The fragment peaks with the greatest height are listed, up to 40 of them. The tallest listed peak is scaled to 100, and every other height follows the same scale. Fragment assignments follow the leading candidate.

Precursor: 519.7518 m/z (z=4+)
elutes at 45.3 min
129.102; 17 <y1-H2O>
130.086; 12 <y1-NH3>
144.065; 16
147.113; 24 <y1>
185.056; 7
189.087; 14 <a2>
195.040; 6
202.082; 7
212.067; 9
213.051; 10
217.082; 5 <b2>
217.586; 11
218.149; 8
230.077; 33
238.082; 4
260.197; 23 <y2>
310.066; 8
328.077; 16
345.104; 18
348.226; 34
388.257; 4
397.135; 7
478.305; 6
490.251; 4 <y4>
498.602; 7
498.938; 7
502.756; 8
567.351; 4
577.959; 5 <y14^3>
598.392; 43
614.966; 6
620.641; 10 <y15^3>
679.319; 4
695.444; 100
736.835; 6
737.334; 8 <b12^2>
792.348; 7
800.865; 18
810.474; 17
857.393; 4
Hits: {"DTQDRLQDRDTEIDDLK": "90%"}
PTMs: none
Theoretical neutral mass: 2074.9767 Da
Precursor mass error: +0.7 ppm
Bonds covered: 6 of 16
Protein match: Syntaphilin (Snph, Q80U23)
Protein positions: 95-111
Protein's organism: Mus musculus
Measured neutral mass: 2074.978 Da

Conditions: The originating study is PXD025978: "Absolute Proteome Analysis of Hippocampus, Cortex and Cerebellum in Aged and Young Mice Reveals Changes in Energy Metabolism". The specimen is from Mus musculus. Sample details: strain: C57BL/10J; extract: SDS lysate, MED FASP LysC and trypsin digest. The enzyme used for digestion was trypsin. The peptide ions were fragmented by HCD; the mass spectrometer was Q Exactive HF.